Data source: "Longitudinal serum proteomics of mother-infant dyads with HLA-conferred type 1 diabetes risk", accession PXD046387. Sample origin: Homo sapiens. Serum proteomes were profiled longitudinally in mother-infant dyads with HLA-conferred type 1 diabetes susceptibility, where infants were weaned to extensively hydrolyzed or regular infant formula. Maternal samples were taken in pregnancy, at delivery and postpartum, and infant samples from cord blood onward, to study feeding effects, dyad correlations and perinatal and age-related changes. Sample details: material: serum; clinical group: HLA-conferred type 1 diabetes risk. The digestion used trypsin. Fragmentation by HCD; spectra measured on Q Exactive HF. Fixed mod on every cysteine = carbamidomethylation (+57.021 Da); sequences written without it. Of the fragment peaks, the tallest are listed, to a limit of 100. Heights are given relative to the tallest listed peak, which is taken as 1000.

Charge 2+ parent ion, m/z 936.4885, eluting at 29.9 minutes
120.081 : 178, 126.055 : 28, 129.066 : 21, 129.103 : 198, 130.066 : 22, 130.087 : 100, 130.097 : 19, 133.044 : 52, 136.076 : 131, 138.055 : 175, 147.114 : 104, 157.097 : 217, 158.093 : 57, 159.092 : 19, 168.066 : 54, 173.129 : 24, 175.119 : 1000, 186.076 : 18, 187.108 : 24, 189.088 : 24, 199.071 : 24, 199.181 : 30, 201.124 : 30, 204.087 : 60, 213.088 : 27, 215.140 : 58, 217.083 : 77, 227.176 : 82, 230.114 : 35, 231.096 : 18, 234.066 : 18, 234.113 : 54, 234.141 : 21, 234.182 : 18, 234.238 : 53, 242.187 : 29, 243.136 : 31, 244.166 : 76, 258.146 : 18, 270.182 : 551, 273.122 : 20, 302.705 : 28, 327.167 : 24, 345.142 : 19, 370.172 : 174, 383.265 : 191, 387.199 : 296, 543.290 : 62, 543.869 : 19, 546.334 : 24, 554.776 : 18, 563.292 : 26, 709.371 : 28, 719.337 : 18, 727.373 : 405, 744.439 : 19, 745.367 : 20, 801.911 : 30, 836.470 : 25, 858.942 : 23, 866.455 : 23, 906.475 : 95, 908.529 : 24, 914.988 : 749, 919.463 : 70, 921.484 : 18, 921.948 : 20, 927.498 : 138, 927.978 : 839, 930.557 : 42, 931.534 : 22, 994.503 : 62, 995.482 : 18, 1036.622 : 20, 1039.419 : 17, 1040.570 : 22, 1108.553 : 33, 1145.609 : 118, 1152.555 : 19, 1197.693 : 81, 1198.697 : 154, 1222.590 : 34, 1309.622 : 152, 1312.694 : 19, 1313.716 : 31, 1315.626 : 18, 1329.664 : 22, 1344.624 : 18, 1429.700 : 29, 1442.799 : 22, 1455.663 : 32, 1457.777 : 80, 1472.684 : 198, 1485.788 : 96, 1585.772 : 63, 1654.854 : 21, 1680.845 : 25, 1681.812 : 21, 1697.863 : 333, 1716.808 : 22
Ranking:
  [Carbamyl]-LLIYSNNQRPSGVPDR, probability 0.90
Mods: carbamylation on the N-terminus | Calculated mass: 1870.9650 Da | Share of listed intensity explained: 62% | Observed mass: 1870.962 Da | Order taken from the database: S5-N6, N7-R9, P10-S11, G12-V13, P14-D15
Matched peaks: 129.103 is a1 | 136.076 is immonium Y | 157.097 is b1 | 158.093 is y1-NH3 | 175.119 is y1 | 199.181 is LI-CO internal | 213.088 is PD internal | 227.176 is LI internal | 242.187 is a2 | 270.182 is b2 | 273.122 is y2-NH3 | 370.172 is y3-NH3 | 383.265 is b3 | 387.199 is y3 | 543.290 is y5 | 546.334 is b4 | 554.776 is y10-NH3^2+ | 563.292 is y10^2+ | 709.371 is y7-H2O | 727.373 is y7 | 745.367 is y13^2+ | 801.911 is y14^2+ | 866.455 is y8-NH3 | 927.978 is precursor-NH3^2+ | 994.503 is y9-NH3 | 1108.553 is y10-NH3 | 1145.609 is b9 | 1222.590 is y11-NH3 | 1309.622 is y12-NH3 | 1472.684 is y13-NH3 | 1485.788 is b13 | 1585.772 is y14-NH3 | 1680.845 is b15-NH3 | 1697.863 is b15